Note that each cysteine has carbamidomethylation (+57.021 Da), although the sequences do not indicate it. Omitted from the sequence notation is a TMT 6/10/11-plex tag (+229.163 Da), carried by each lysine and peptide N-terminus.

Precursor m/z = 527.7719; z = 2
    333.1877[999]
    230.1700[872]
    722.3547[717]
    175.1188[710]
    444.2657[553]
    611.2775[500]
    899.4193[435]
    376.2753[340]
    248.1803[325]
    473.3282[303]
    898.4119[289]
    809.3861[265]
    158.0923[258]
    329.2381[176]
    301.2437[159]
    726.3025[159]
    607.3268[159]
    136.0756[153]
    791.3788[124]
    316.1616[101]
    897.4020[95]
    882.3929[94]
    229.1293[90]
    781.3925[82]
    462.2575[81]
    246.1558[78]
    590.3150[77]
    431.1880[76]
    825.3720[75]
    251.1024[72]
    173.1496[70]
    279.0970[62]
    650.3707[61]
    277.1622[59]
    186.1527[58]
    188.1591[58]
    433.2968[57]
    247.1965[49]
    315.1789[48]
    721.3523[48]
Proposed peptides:
1. VDYDSAR | almost certain, 99%
Theoretical neutral mass: 1053.5294 Da | Matched intensity: 71% | Bonds covered: 6 of 6 | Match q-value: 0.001 | Precursor neutral mass: 1053.529 Da
Explained peaks: 333.1877 y3 | 230.1700 intact tag | 722.3547 b4 | 175.1188 y1 | 444.2657 b2 | 611.2775 y5 | 809.3861 b5 | 158.0923 y1-NH3 | 329.2381 b1 | 301.2437 a1 | 726.3025 y6 | 607.3268 b3 | 136.0756 Imm-Y | 791.3788 b5-H2O | 316.1616 y3-NH3 | 229.1293 y2-NH3 | 781.3925 a5 | 246.1558 y2 | 431.1880 y4-NH3 | 251.1024 int DY-CO | 279.0970 int DY | 315.1789 y3-H2O

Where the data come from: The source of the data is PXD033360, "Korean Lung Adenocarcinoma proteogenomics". Organism(s): Homo sapiens. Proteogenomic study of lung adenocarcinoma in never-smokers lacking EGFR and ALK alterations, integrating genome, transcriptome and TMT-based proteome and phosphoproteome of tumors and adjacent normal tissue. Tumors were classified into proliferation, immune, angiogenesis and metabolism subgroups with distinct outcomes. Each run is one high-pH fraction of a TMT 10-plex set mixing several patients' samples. Recorded for this sample: material: lung tissue; clinical group: never-smoker lung adenocarcinoma without EGFR or ALK alteration; extract: tryptic peptides, high-pH reversed-phase fraction, global proteome; fraction: 10. Proteins were cut into peptides with trypsin. Acquisition: HCD on Q Exactive.